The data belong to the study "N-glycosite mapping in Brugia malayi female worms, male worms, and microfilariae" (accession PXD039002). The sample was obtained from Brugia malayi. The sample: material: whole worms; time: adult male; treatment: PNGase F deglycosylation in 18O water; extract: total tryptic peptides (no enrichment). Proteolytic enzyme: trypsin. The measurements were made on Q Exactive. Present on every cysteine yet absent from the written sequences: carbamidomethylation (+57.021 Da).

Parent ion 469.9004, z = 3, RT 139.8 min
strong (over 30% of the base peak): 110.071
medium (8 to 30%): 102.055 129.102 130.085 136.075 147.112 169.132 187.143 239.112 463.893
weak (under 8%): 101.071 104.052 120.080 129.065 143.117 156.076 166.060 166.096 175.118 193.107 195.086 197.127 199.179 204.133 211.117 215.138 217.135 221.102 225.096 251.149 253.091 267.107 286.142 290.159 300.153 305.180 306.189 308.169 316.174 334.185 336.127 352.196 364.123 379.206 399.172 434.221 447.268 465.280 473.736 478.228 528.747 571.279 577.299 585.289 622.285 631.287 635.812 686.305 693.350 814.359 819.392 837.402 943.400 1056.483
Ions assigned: y1 at 147.112; y2 at 204.133; y3 at 305.180; y4 at 434.221; y5 at 571.279; y5^2+ at 286.142; y6 at 686.305; y7 at 814.359; y8 at 943.400; y9 at 1056.483; y9^2+ at 528.747; y10^2+ at 585.289; y11^2+ at 635.812; b2 at 239.112; b3 at 352.196; b4 at 465.280; b7 at 837.402; b11^2+ at 631.287; y1-18 at 129.102; y1-17 at 130.085; y7-17^2+ at 399.172; b2-18 at 221.102; b3-18 at 334.185; b4-18 at 447.268; b7-18 at 819.392; b11-18^2+ at 622.285; a2 at 211.117; precursor-18^3+ at 463.893; internal-TI-28 at 187.143; internal-TI-18 at 197.127; internal-TI at 215.138; internal-DH-28 at 225.096; internal-DH at 253.091; internal-HE at 267.107; imm(Q) at 101.071; imm(E) at 102.055; imm(H) at 110.071
First choice: HTIIEQDHETGK, 99%
Mods: none
Molecular formula: C59H94N18O22
Precursor mass error: +0.3 ppm
Intensity explained: 74%
Bond coverage: 11 of 11
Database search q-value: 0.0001